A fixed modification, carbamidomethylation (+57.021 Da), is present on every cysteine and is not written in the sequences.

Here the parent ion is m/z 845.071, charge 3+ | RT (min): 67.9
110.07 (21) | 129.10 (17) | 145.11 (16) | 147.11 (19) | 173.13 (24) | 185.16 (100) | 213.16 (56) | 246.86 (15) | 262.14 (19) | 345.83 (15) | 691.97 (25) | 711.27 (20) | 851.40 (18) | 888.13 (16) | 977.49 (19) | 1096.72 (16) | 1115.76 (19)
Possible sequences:
#1 IVADEEEHIDYLETQLELMDK | 0.60
Identified fragments: 110.07 [H immonium] | 129.10 [y(1)-H2O] | 147.11 [y(1)] | 185.16 [a(2)] | 213.16 [b(2)] | 262.14 [y(2)] | 977.49 [y(8)]

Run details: Taxon: Mycobacterium tuberculosis. Cells grown statically in Middlebrook 7H9 with OADC, bead-beating lysis, SDS/DTT, 1D SDS-PAGE, in-gel trypsin digestion (fractionated or total load), C18 cleanup; nano-LC C18 with Q Exactive HF, data-dependent top-25 HCD. The sample: material: cells; medium: Middlebrook 7H9 with OADC; extract: whole-cell lysate, in-gel trypsin digest. The digest was prepared with trypsin.